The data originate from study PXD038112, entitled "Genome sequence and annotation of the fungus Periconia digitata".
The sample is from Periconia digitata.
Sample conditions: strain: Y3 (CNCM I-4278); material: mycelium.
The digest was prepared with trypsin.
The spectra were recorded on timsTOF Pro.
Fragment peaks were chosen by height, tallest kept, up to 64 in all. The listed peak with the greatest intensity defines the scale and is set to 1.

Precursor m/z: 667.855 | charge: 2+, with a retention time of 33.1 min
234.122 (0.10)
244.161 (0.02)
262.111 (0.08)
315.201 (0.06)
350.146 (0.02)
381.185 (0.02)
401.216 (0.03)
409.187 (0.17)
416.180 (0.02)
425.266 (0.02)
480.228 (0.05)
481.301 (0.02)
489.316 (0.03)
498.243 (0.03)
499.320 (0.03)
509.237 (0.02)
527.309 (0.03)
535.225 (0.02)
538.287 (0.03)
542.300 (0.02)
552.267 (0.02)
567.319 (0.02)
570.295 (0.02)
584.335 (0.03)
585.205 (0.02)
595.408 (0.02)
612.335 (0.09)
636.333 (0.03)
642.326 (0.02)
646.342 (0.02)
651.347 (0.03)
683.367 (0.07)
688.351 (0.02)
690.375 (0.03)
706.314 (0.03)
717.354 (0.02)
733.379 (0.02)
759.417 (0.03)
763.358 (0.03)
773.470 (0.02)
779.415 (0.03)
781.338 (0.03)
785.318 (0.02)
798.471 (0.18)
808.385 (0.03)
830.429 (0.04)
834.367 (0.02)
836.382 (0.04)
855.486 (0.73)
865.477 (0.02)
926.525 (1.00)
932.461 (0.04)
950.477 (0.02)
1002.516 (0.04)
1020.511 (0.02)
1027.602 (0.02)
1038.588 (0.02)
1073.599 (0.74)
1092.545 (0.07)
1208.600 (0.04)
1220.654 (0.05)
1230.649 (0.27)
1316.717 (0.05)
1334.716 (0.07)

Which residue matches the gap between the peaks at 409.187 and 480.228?
Between the peaks lies a gap of 71.041, matching alanine (A), for which the residue mass is 71.037.

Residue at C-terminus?
K, that is, lysine.

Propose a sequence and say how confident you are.
NFFAGEGILAAPK
Probability correct: 99%

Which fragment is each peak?
  234.122 a2
  244.161 y2
  315.201 y3
  381.185 a3
  409.187 b3
  480.228 b4
  499.320 y5
  798.471 y8
  836.382 b8
  855.486 y9
  926.525 y10
  932.461 b9-17
  1002.516 b10-18
  1020.511 b10
  1073.599 y11
  1220.654 y12

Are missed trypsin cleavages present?
None.

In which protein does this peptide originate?
Dolichyl-diphosphooligosaccharide--protein glycosyltransferase subunit WBP1 (PDIGIT_LOCUS14277, A0A9W4URN5), residues 227 to 239.